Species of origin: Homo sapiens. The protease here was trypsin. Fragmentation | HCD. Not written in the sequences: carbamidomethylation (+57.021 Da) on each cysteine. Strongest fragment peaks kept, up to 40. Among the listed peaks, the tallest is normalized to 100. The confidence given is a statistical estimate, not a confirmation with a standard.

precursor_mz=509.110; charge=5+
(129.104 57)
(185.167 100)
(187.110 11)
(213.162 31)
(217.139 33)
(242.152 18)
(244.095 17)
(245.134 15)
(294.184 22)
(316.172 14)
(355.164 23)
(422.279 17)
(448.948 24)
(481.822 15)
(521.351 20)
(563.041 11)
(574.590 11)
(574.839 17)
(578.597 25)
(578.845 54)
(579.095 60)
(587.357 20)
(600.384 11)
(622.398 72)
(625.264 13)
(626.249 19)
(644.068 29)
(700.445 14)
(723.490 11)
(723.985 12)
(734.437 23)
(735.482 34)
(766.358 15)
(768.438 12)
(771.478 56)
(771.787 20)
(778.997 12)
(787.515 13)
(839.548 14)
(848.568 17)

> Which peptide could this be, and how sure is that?
VLQGDVNEIQKVKLEILTVKFK (confidence 99%)

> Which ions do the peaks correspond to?
m/z 294.184: y2
m/z 422.279: y3
m/z 521.351: y4
m/z 622.398: y5
m/z 735.482: y6
m/z 848.568: y7
m/z 723.490: y12(2+)
m/z 787.515: y13(2+)
m/z 563.041: y14(3+)
m/z 644.068: y16(3+)
m/z 734.437: y19(3+)
m/z 213.162: b2
m/z 129.104: y1-H2O
m/z 778.997: y13-NH3(2+)
m/z 185.167: a2
m/z 242.152: LQ internal
m/z 244.095: NE internal